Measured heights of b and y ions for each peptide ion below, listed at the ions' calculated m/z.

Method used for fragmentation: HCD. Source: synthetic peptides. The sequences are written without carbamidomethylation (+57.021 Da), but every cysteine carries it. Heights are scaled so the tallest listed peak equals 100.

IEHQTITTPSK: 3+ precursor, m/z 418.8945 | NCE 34
147.113 [19%] y1,
166.102 [4%] y3²⁺,
234.145 [30%] y2,
243.134 [2%] b2,
305.153 [4%] b5²⁺,
331.198 [100%] y3,
380.193 [16%] b3,
432.245 [14%] y4,
508.251 [16%] b4,
511.269 [2%] b9²⁺,
533.293 [26%] y5,
609.299 [21%] b5,
646.377 [3%] y6,
747.425 [5%] y7,
875.483 [2%] y8

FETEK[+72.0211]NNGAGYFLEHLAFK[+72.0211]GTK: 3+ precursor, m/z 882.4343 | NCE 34
147.113 [34%] y1,
248.160 [22%] y2,
277.118 [100%] b2,
305.182 [62%] y3,
378.166 [24%] b3,
487.277 [26%] y8²⁺,
505.298 [59%] y4,
507.209 [7%] b4,
608.340 [6%] y10²⁺,
652.366 [52%] y5,
681.874 [16%] y11²⁺,
707.325 [6%] b5,
723.404 [98%] y6,
791.917 [17%] y13²⁺,
827.435 [16%] y14²⁺,
836.488 [73%] y7,
855.946 [27%] y15²⁺,
912.968 [15%] y16²⁺,
969.989 [17%] y17²⁺,
973.547 [79%] y8,
1070.047 [13%] y18²⁺,
1102.589 [48%] y9,
1215.673 [53%] y10,
1362.742 [41%] y11,
1525.805 [21%] y12,
1582.826 [38%] y13,
1653.864 [10%] y14,
1710.885 [15%] y15

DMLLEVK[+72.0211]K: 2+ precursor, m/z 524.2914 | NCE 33
147.113 [12%] y1,
247.075 [100%] b2,
347.229 [64%] y2,
360.159 [27%] b3,
401.258 [2%] y6²⁺,
446.297 [39%] y3,
473.243 [2%] b4,
575.340 [59%] y4,
602.285 [1%] b5,
688.424 [95%] y5,
801.508 [61%] y6

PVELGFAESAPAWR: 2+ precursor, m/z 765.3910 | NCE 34
175.119 [21%] y1,
197.128 [66%] b2,
326.171 [86%] b3,
361.198 [3%] y2,
432.235 [1%] y3,
439.255 [11%] b4,
496.277 [5%] b5,
529.288 [22%] y4,
600.325 [10%] y5,
643.345 [3%] b6,
687.357 [34%] y6,
714.382 [2%] b7,
816.400 [29%] y7,
843.425 [1%] b8,
887.437 [50%] y8,
1034.505 [28%] y9,
1091.527 [100%] y10,
1204.611 [46%] y11,
1333.654 [50%] y12,
1432.722 [9%] y13

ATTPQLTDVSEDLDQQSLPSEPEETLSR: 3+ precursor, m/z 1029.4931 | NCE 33
175.119 [6%] y1,
262.151 [3%] y2,
375.235 [3%] y3,
416.214 [3%] y7²⁺,
476.283 [7%] y4,
499.251 [2%] b5,
572.778 [5%] y10²⁺,
605.325 [6%] y5,
612.335 [2%] b6,
629.320 [1%] y11²⁺,
713.383 [2%] b7,
828.410 [2%] b8,
831.421 [41%] y7,
927.478 [3%] b9,
960.463 [4%] y8,
1047.495 [8%] y9,
1144.548 [100%] y10,
1257.632 [7%] y11,
1344.664 [11%] y12

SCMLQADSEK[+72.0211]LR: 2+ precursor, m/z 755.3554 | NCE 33
175.119 [55%] y1,
288.203 [7%] y2,
488.319 [7%] y3,
566.304 [9%] y9²⁺,
617.362 [7%] y4,
704.394 [40%] y5,
819.421 [48%] y6,
890.458 [88%] y7,
1018.516 [100%] y8,
1131.600 [49%] y9,
1262.641 [30%] y10

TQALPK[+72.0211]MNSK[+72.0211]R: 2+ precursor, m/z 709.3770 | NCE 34
175.119 [14%] y1,
230.114 [36%] b2,
301.151 [56%] b3,
414.235 [2%] b4,
462.267 [2%] y3,
502.763 [13%] y7²⁺,
559.305 [3%] y8²⁺,
576.310 [5%] y4,
594.824 [2%] y9²⁺,
707.350 [7%] y5,
907.467 [4%] y6,
1004.519 [100%] y7,
1117.603 [15%] y8,
1188.641 [22%] y9

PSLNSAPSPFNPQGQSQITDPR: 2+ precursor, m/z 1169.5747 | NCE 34
175.119 [10%] y1,
185.092 [7%] b2,
272.172 [100%] y2,
298.176 [3%] b3,
387.199 [1%] y3,
412.219 [6%] b4,
488.246 [1%] y4,
499.251 [2%] b5,
570.288 [2%] b6,
601.330 [1%] y5,
613.810 [1%] y11²⁺,
729.389 [1%] y6,
754.373 [1%] b8,
792.892 [1%] y14²⁺,
816.421 [3%] y7,
944.480 [1%] y8,
1001.501 [3%] y9,
1112.537 [1%] b11,
1129.560 [1%] y10,
1209.590 [2%] b12,
1226.612 [11%] y11,
1340.655 [2%] y12,
1584.776 [3%] y14,
1671.808 [1%] y15,
1768.861 [5%] y16,
1839.898 [1%] y17

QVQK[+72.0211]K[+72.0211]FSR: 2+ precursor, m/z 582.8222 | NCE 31
175.119 [55%] y1,
228.134 [18%] b2,
262.151 [49%] y2,
356.193 [16%] b3,
405.229 [4%] y5²⁺,
409.219 [61%] y3,
452.250 [1%] b6²⁺,
469.259 [15%] y6²⁺,
556.309 [3%] b4,
609.336 [83%] y4,
809.452 [69%] y5,
937.510 [100%] y6,
990.525 [10%] b7,
1036.579 [5%] y7

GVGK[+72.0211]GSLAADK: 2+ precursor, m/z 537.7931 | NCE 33
147.113 [13%] y1,
157.097 [22%] b2,
214.119 [4%] b3,
259.153 [1%] y5²⁺,
262.140 [12%] y2,
333.177 [14%] y3,
336.190 [1%] b7²⁺,
404.214 [14%] y4,
414.235 [4%] b4,
431.237 [9%] y8²⁺,
459.748 [8%] y9²⁺,
471.256 [1%] b5,
509.282 [1%] y10²⁺,
517.298 [7%] y5,
604.330 [11%] y6,
661.352 [100%] y7,
742.409 [2%] b8,
813.446 [1%] b9,
861.468 [9%] y8,
918.489 [66%] y9

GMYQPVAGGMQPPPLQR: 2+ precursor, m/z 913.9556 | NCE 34
175.119 [67%] y1,
189.069 [10%] b2,
303.178 [24%] y2,
352.133 [9%] b3,
513.314 [13%] y4,
707.420 [100%] y6,
835.478 [11%] y7,
1080.562 [41%] y10,
1151.599 [36%] y11,
1347.720 [81%] y13

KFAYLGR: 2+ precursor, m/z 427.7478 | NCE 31
175.119 [52%] y1,
232.140 [11%] y2,
276.171 [9%] b2,
345.224 [7%] y3,
347.208 [3%] b3,
508.288 [22%] y4,
510.271 [3%] b4,
579.325 [100%] y5,
623.355 [2%] b5,
680.377 [1%] b6,
726.393 [100%] y6

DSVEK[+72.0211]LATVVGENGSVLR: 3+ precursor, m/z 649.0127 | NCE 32
175.119 [21%] y1,
203.066 [8%] b2,
288.203 [7%] y2,
302.135 [8%] b3,
316.150 [2%] b5²⁺,
387.271 [4%] y3,
408.211 [4%] b7²⁺,
416.220 [1%] y8²⁺,
431.177 [3%] b4,
458.735 [1%] b8²⁺,
465.754 [7%] y9²⁺,
474.303 [6%] y4,
531.325 [24%] y5,
557.803 [1%] b10²⁺,
586.314 [1%] b11²⁺,
631.293 [29%] b5,
645.368 [25%] y6,
744.377 [10%] b6,
774.410 [15%] y7,
815.415 [14%] b7,
829.418 [1%] b16²⁺,
831.432 [100%] y8,
916.462 [6%] b8,
930.500 [41%] y9,
1015.531 [2%] b9,
1029.569 [1%] y10,
1130.616 [3%] y11,
1171.620 [1%] b11,
1201.654 [2%] y12